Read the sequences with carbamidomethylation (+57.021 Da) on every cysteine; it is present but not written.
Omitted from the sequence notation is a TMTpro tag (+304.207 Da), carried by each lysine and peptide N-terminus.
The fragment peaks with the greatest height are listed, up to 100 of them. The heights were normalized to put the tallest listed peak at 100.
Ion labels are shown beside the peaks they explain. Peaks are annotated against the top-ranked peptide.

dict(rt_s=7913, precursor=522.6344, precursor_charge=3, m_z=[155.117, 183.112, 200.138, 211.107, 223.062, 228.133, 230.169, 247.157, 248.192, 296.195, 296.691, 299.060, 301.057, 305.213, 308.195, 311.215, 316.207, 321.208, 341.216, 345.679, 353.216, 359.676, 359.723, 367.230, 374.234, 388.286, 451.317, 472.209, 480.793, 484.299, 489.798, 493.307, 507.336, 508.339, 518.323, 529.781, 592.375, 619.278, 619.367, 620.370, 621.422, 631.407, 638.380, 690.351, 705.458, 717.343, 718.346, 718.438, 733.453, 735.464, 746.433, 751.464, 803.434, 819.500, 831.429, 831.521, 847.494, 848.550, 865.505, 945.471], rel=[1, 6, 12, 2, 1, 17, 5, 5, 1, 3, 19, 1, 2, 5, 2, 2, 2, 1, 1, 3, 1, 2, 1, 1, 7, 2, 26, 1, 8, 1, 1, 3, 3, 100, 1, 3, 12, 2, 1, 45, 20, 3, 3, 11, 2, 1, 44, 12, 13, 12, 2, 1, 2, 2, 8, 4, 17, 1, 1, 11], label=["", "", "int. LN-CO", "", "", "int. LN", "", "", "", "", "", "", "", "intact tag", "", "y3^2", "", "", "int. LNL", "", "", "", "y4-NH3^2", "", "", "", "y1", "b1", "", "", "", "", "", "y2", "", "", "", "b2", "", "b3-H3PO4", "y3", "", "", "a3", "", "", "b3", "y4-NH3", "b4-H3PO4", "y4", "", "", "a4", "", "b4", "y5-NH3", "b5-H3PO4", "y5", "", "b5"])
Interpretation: S(+79.97)FVLNLGK 99%
Chemical formula: C57[13C]14H119N12[15N]4O20P
Theoretical neutral mass: 1564.8875 Da
Backbone bonds with an ion: 7 of 7

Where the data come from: Recorded for this sample: fraction: 1. The digest was prepared with trypsin. The peptide ions were fragmented by HCD.